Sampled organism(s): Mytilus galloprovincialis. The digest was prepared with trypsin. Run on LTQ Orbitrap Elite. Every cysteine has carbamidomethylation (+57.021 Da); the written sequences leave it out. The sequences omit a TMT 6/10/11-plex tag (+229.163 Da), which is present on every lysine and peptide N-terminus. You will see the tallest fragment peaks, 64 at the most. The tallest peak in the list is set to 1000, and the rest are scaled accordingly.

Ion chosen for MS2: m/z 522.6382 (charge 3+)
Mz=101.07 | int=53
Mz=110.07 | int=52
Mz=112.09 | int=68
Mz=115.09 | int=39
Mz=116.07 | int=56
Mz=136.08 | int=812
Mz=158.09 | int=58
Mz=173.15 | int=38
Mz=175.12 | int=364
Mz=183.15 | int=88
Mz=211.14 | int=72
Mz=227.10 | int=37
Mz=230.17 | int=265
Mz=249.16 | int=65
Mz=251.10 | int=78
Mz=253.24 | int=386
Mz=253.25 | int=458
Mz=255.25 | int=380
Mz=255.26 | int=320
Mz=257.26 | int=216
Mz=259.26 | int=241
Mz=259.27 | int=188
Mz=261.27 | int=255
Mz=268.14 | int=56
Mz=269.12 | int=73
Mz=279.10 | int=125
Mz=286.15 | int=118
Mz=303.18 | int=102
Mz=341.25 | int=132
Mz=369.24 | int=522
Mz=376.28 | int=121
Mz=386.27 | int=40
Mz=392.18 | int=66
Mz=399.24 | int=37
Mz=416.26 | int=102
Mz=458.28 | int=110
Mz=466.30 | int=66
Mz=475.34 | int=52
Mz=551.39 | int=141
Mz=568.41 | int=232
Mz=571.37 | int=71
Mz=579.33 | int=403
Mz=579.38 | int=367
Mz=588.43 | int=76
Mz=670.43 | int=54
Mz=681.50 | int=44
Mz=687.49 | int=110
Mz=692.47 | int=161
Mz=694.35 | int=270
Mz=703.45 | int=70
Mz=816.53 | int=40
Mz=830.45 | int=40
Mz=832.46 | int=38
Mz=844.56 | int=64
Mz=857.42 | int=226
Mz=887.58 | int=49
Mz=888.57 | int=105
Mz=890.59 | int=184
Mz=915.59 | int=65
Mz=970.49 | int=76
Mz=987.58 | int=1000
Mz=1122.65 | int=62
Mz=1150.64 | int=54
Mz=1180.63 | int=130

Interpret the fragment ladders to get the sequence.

Neutral mass 1564.893 Da (precursor m/z 522.6382, 3+).

y series, C-terminal residue first, counted from water plus a proton (19.018):
y1 175.12: +156.10 = R
y2 303.18: +128.06 = Q
y3 416.26: +113.08 = L/I
y4 579.33: +163.07 = Y
y5 694.35: +115.02 = D
y6 857.42: +163.07 = Y
y 1180.63: +323.21 = residues not identified by this step
Subtracting the last y ion from MH+: 385.27 = R with the terminal +229.16

From the N-terminus, the b series, with one proton (1.007) as its origin:
b1 386.27: +385.26 = R with the terminal +229.16
b 987.58: +601.31 = residues not identified by this step
b 1150.64: +163.06 = Y
Step from the last b ion to MH+ less water: 397.25 = residues not identified by this step

Result: R[323.21 Da]YDYLQR, incomplete where a mass is shown. L is written for L/I.

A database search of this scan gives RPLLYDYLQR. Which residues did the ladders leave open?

- PLL: calculated 323.221, observed 323.21
Total: 1564.893 Da calculated, 1564.893 Da from the precursor.

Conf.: 99%
Peak identities: 101.07 is imm(Q), 112.09 is imm(R-NH3), 136.08 is imm(Y), 158.09 is y1-NH3, 175.12 is y1, 183.15 is internal-PL-CO, 211.14 is internal-PL, 230.17 is cleaved tag, 251.10 is internal-YD-CO, 279.10 is internal-YD, 286.15 is y2-NH3, 303.18 is y2, 386.27 is b1, 392.18 is internal-LYD, 399.24 is y3-NH3, 416.26 is y3, 466.30 is b2-NH3, 568.41 is a3, 579.33 is y4, 579.38 is b3-NH3, 692.47 is b4-NH3, 694.35 is y5, 857.42 is y6, 987.58 is b6, 1122.65 is a7, 1150.64 is b7, 1180.63 is y9